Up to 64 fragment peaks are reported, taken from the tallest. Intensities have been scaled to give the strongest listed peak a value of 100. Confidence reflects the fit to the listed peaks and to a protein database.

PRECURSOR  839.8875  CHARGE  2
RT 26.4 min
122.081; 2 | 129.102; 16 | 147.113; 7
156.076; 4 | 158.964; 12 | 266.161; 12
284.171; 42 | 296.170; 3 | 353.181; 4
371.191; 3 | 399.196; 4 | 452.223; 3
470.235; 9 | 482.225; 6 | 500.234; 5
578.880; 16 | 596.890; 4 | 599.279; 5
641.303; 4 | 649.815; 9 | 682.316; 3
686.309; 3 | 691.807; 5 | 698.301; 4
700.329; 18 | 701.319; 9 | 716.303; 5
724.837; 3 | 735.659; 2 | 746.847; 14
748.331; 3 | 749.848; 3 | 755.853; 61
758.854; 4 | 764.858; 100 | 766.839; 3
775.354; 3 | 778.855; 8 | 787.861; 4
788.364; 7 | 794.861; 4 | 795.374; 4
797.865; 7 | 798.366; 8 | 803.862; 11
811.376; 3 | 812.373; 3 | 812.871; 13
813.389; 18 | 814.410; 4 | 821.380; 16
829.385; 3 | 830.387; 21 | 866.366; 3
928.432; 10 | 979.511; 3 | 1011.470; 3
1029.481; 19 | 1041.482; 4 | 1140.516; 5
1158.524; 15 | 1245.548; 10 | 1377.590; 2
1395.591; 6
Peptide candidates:
1. ETK[+162.0528]ETDITEADHK, probability 0.85
PTMs: a hexose on K3; Calculated monoisotopic mass: 1677.7581 Da; Bond coverage: 12 of 12; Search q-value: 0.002; Measured neutral mass: 1677.760 Da; Order not fixed by the main ion series: none
Peak annotations:
y1 147.11
y2 284.17
y3 399.20
y4 470.24
y5 599.28
y6 700.33
y8 928.43
y9 1029.48
y10 1158.52
y11++ 724.84
y12++ 775.35
b6 866.37
b11 1395.59
b11++ 698.30
b12++ 766.84
y1-H2O 129.10
y2-H2O 266.16
y4-H2O 452.22
y6-H2O 682.32
y9-H2O 1011.47
y10-H2O 1140.52
b11-H2O 1377.59

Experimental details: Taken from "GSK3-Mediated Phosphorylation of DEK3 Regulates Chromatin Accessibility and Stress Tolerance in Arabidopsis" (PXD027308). Sample origin: Arabidopsis thaliana. Conditions of this sample: material: seedling nuclei; time: 10 days old; genotype: DEK3-GFP wild type; treatment: GFP immunoprecipitation; extract: anti-GFP pull-down of cross-linked nuclear extract. The proteins underwent trypsin digestion. Acquisition details: instrument Q Exactive, fragmentation HCD.